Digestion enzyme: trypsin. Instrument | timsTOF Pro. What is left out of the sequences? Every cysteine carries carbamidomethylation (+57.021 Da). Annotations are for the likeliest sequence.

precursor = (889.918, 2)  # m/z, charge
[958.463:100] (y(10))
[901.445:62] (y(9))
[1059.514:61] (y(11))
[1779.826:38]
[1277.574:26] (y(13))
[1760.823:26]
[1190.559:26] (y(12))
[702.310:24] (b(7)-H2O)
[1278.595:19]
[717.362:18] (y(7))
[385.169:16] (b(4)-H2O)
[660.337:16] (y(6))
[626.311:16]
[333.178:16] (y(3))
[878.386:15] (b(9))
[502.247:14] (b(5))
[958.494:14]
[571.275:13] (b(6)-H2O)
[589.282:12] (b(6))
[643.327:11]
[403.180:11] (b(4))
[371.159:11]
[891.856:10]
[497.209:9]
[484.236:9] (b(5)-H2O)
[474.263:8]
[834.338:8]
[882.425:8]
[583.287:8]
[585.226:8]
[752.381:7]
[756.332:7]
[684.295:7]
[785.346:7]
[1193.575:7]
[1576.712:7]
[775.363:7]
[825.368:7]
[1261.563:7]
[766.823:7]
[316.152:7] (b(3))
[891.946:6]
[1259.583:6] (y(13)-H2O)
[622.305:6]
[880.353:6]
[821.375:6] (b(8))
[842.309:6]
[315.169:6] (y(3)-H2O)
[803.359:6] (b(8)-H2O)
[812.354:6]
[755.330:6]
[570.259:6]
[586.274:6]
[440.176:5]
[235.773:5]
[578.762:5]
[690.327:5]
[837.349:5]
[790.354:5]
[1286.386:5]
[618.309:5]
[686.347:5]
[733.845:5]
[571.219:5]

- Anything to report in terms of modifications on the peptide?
  No modification to report.

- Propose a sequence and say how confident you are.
  LSDSVSMTGPSGPMVEGK, 0.99